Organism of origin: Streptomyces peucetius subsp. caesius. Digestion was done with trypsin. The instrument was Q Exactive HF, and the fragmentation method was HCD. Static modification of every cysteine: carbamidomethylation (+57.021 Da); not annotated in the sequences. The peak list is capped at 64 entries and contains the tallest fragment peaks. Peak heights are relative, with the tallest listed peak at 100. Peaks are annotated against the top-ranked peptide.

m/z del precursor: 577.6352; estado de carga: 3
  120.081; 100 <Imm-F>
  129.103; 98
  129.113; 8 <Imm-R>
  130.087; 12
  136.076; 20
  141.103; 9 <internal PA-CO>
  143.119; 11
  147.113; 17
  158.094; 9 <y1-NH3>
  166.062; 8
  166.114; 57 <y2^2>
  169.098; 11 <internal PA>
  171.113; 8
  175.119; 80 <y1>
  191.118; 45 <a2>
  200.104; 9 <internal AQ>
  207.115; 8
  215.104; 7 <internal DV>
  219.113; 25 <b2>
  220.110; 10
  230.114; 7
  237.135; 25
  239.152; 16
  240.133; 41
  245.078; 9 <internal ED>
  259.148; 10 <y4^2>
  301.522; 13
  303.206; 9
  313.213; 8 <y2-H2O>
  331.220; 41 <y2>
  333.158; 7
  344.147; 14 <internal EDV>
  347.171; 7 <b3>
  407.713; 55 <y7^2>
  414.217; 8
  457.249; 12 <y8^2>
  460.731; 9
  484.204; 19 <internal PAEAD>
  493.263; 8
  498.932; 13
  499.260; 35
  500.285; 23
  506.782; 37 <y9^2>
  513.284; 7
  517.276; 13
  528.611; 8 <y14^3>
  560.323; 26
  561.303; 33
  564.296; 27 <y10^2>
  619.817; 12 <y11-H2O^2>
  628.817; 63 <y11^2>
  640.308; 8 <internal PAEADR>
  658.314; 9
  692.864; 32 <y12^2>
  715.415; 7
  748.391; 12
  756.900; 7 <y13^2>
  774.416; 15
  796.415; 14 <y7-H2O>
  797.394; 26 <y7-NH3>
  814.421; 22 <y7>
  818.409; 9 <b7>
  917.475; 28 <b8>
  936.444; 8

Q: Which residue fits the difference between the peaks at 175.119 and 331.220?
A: Subtraction gives 156.101, which matches the residue mass of arginine (R) (156.101).

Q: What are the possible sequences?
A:
#1 FAQKEDVVPAEADRR	0.99